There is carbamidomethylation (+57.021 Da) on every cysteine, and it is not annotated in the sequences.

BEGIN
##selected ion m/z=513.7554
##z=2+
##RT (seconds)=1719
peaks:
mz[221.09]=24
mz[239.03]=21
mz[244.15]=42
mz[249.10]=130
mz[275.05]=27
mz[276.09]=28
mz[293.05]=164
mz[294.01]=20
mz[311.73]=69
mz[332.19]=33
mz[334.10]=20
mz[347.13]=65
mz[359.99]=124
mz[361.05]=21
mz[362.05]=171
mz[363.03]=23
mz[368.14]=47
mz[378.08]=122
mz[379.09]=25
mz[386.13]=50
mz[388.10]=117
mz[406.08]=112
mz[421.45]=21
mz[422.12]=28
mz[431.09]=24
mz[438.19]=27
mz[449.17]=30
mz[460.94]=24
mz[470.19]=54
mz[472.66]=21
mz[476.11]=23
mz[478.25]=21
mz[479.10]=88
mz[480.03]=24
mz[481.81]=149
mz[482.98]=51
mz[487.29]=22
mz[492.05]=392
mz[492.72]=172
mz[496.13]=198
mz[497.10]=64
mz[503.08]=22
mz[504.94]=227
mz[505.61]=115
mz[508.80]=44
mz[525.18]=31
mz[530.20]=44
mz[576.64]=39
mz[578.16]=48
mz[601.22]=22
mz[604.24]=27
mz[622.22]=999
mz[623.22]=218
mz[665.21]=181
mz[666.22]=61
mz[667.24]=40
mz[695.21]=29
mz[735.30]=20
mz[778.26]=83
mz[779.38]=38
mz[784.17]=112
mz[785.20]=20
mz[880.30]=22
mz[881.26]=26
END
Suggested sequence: [Gln->pyro-Glu]-QHLSVM[Oxidation]GQK
Reliability: 99%
Close rivals: none in contention
Chemical formula: C43H71N13O14S
Calculated monoisotopic mass: 1025.4964 Da
Mass error: -0.2 ppm
Cleavages seen: 7 of 8
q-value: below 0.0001
Source protein: Protein YcgL (ycgL, P0AB45)
Protein positions: 94-102
Identified fragments: [(504.94, "precursor-H2O(2+)"), (665.21, "y6"), (362.05, "b3"), (249.10, "b2"), (505.61, "precursor-NH3(2+)"), (479.10, "y4"), (778.26, "y7"), (666.22, "y6 iso1"), (578.16, "y5"), (530.20, "b5-H2O"), (779.38, "y7 iso1"), (332.19, "y3"), (695.21, "b6"), (275.05, "y2"), (221.09, "a2"), (431.09, "b4-H2O"), (480.03, "y4 iso1"), (363.03, "b3 iso1"), (880.30, "b8"), (735.30, "b7-NH3"), (334.10, "a3")]

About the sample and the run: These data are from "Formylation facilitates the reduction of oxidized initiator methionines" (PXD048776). The sample analysed here came from Escherichia coli. Experimental condition: method: C18 nanoLC, Orbitrap Fusion Lumos, positive mode, DDA CID. Digestion of the proteins employed trypsin. MS2 fragmentation method: CID. Expect fragment mass errors of up to 0.5 m/z.